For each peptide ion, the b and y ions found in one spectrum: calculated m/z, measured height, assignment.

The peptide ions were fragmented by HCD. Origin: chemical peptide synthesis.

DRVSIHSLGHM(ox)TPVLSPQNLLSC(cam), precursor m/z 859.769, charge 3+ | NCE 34
179.048 89 y1
266.081 100 y2
272.135 3 b2
354.693 2 b6++
371.204 1 b3
379.165 12 y3
398.209 3 b7++
458.236 3 b4
483.262 3 b9++
492.249 2 y4
551.791 18 b10++
571.320 12 b5
625.309 20 b11++
675.833 30 b12++
708.379 18 b6
724.359 6 b13++
773.893 50 b14++
795.411 6 b7
830.435 43 b15++
873.951 41 b16++
908.495 11 b8
922.478 2 b17++
965.516 7 b9
986.507 12 b18++
1043.529 21 b19++
1100.071 6 b20++
1102.575 7 b10
1156.613 1 b21++
1249.611 2 b11
1350.658 1 b12

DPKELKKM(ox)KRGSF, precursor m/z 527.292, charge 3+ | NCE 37
166.086 5 y1
213.087 3 b2
253.118 1 y2
341.182 2 b3
356.205 2 b6++
371.189 3 y6++
435.237 11 y7++
466.241 6 y4
470.225 3 b4
499.284 12 y8++
555.826 26 y9++
594.336 12 y5
620.348 90 y10++
684.395 100 y11++
732.921 8 y12++
741.371 13 y6
869.466 11 y7
997.561 4 y8

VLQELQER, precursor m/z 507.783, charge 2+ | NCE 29
175.119 7 y1
213.160 22 b2
273.156 3 y4++
304.162 10 y2
341.218 6 b3
401.706 7 y6++
432.220 17 y3
458.248 6 y7++
470.261 2 b4
545.304 24 y4
674.347 52 y5
802.405 100 y6
915.489 14 y7

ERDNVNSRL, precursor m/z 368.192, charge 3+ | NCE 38
132.102 16 y1
286.151 16 b2
375.235 42 y3
401.178 52 b3
489.278 82 y4
515.221 100 b4

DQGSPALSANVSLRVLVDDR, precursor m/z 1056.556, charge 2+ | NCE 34
175.119 69 y1
244.093 10 b2
290.146 100 y2
301.114 8 b3
388.146 8 b4
643.365 6 y11++
862.986 14 y16++
999.042 98 y19++
1443.791 7 y13
1707.939 17 b17
1822.966 42 b18
1937.993 10 b19

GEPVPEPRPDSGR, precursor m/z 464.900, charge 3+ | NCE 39
175.119 8 y1
187.071 11 b2
232.140 1 y2
266.130 1 y5++
284.124 3 b3
319.172 39 y3
344.180 1 y6++
383.193 1 b4
392.707 98 y7++
434.199 3 y4
457.228 3 y8++
480.251 3 b9++
505.754 100 y9++
531.252 14 y5
555.289 9 y10++
603.815 20 y11++
784.406 2 y7
1010.501 2 y9

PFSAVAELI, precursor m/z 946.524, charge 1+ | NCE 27
245.128 16 b2
245.186 4 y2
332.160 33 b3
374.229 2 y3
403.198 95 b4
502.266 85 b5
544.334 4 y5
573.303 57 b6
702.346 100 b7
815.430 67 b8

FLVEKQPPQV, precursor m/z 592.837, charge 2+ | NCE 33
118.086 2 y1
246.145 3 y2
261.160 39 b2
309.186 1 b5++
343.198 15 y3
348.706 1 y6++
360.228 4 b3
373.216 1 b6++
413.227 1 y7++
421.742 1 b7++
440.250 100 y4
462.761 1 y8++
470.269 1 b8++
489.271 2 b4
519.303 1 y9++
568.309 2 y5
617.366 2 b5
696.404 10 y6
745.424 9 b6
825.446 12 y7
842.477 2 b7
924.515 16 y8
939.530 1 b8
1037.599 1 y9
1067.588 1 b9

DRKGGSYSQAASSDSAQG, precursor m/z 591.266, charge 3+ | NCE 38
204.098 65 y2
272.135 23 b2
490.233 60 b9++
525.752 100 b10++
561.270 54 b11++
604.786 29 b12++
705.816 68 b14++
749.332 16 b15++
764.369 43 b7
851.401 18 b8
979.459 48 b9
1050.496 44 b10
1121.533 27 b11

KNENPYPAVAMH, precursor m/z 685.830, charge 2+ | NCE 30
156.077 100 y1
243.145 2 b2
287.117 8 y2
358.154 9 y3
372.188 3 b3
443.218 3 y8++
457.223 4 y4
486.231 3 b4
507.256 2 b9++
625.313 14 y6
746.347 4 b6
788.376 2 y7
885.429 31 y8
914.437 3 b8
999.472 2 y9
1013.505 3 b9
1084.542 5 b10

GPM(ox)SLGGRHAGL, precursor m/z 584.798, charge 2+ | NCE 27
132.102 13 y1
455.222 14 b9++
490.740 49 b10++
502.233 30 b5
507.761 26 y10++
519.251 14 b11++
556.287 18 y11++
610.342 14 y6
667.363 100 y7
780.448 21 y8
867.480 29 y9
1014.515 16 y10

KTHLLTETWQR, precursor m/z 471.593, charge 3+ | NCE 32
175.119 24 y1
184.108 1 b3++
230.150 2 b2
240.650 6 b4++
245.132 3 y3++
295.656 5 y4++
297.192 11 b5++
303.178 34 y2
347.716 5 b6++
367.209 26 b3
412.237 4 b7++
462.761 2 b8++
480.293 37 b4
489.257 67 y3
590.305 100 y4
592.315 3 y9++
593.377 11 b5
694.425 5 b6
719.347 51 y5
820.395 67 y6
823.467 4 b7
924.515 2 b8
933.479 10 y7
1046.563 3 y8

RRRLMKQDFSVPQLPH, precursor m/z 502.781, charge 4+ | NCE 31
156.077 100 y1
253.130 86 y2
296.166 87 y5++
345.700 2 y6++
362.210 8 b8+++
366.214 17 y3
411.233 15 b9+++
440.244 47 b10+++
473.266 58 b11+++
494.272 9 y4
542.811 14 b8++
591.325 79 y5
616.346 8 b9++
618.349 4 b15+++
659.862 15 b10++
709.396 24 b11++